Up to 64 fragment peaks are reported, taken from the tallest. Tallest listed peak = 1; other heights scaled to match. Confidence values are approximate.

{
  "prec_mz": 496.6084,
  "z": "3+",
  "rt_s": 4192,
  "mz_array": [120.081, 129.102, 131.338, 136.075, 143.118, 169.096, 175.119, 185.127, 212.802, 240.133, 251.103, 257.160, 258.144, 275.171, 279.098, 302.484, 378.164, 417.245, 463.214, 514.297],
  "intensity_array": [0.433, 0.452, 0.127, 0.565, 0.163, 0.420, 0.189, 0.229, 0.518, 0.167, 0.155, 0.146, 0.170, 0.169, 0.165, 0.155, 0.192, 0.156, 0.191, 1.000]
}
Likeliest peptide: IAIDYVVAEPAAQK
Chance of being right: 90%
PTMs: none | Elemental formula: C68H110N16O21 | Theoretical neutral mass: 1486.8031 Da | Explained intensity: 56% | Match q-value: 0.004 | Stretches of unproven order: I1-A2, I3-E9, Q13-K14
Assigned peaks:
129.102 y1-H2O
136.075 imm(Y)
185.127 b2
240.133 int. PAA
257.160 y2-H2O
258.144 y2-NH3
275.171 y2
378.164 int. DYV
417.245 y4
514.297 y5

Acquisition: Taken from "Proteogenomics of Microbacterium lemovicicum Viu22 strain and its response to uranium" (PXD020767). Derived from Microbacterium sp. LEw-1055. Experimental condition: strain: Viu22. Enzymatic digestion was performed using trypsin. For these measurements the instrument was Q Exactive HF.